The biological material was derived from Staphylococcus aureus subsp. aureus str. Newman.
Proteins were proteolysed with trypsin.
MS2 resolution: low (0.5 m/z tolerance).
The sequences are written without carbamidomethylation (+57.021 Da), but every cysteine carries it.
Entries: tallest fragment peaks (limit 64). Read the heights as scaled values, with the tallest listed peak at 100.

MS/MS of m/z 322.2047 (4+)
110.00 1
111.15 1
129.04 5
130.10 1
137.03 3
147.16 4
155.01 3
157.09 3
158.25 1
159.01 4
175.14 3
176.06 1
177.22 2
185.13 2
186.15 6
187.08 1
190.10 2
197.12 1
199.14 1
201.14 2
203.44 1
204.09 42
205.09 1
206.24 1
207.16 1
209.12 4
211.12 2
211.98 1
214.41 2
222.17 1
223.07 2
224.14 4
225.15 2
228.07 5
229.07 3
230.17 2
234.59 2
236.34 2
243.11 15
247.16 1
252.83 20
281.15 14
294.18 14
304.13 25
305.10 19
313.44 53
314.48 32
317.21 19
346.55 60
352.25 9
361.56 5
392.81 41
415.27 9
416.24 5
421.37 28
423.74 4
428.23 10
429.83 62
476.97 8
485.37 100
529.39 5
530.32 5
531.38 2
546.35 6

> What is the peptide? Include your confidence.
KKLPFGIGQIGK (prob. 0.99)

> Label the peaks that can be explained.
147.16 -> y1 | 204.09 -> y2 | 317.21 -> y3 | 392.81 -> b7^2 | 421.37 -> b8^2 | 485.37 -> b9^2 | 428.23 -> y4-NH3 | 352.25 -> b3-H2O

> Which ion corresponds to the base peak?
m/z 485.37 is assigned as b9^2, that is, the first 9 residues (KKLPFGIGQ), charge 2+.

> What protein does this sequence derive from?
Glycine--tRNA ligase (glyQS, A6QHA8), residues 192 to 203.

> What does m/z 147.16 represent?
It is y1 at m/z 147.16: the last residue (K), charge 1+.

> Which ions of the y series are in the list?
y1, y2 and y3.